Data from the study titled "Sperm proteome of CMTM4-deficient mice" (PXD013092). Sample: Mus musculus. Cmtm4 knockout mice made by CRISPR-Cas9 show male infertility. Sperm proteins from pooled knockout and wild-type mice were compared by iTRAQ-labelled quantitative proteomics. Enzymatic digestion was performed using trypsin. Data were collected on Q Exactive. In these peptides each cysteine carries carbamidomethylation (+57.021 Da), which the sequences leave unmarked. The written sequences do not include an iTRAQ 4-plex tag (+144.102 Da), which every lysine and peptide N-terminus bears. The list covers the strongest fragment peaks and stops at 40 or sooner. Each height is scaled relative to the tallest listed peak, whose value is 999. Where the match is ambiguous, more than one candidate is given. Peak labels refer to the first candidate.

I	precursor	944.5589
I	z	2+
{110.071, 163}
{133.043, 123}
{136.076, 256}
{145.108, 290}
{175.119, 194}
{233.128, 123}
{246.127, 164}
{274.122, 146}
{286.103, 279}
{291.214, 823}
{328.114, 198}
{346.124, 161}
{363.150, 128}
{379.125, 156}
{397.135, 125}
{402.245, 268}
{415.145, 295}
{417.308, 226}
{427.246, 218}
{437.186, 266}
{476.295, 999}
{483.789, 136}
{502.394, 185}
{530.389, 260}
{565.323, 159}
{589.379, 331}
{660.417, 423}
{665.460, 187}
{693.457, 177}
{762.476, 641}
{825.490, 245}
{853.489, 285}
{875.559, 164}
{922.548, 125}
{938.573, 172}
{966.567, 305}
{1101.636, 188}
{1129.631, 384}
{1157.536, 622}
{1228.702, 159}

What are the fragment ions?
* 133.043 = C(cam) immonium
* 136.076 = Y immonium
* 145.108 = tag ion
* 246.127 = int CI-CO
* 274.122 = int CI
* 291.214 = y(1)
* 402.245 = y(2)-NH3
* 417.308 = b(1)
* 437.186 = int LYC
* 476.295 = y(3)
* 502.394 = a(2)
* 530.389 = b(2)
* 565.323 = b(6)++
* 589.379 = y(4)
* 660.417 = y(5)
* 665.460 = a(3)
* 693.457 = b(3)
* 825.490 = a(4)
* 853.489 = b(4)
* 922.548 = y(7)
* 938.573 = a(5)
* 966.567 = b(5)
* 1101.636 = a(6)
* 1129.631 = b(6)
* 1228.702 = b(7)

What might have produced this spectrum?
- KLYCIYVAIGQK | almost certain

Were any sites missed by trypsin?
1 left uncut: after K1.

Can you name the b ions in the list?
b1, b2, b3, b4, b5, b6 and b7.

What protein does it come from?
ATP synthase F(1) complex subunit alpha, mitochondrial (Atp5f1a, Q03265), residues 241 to 252.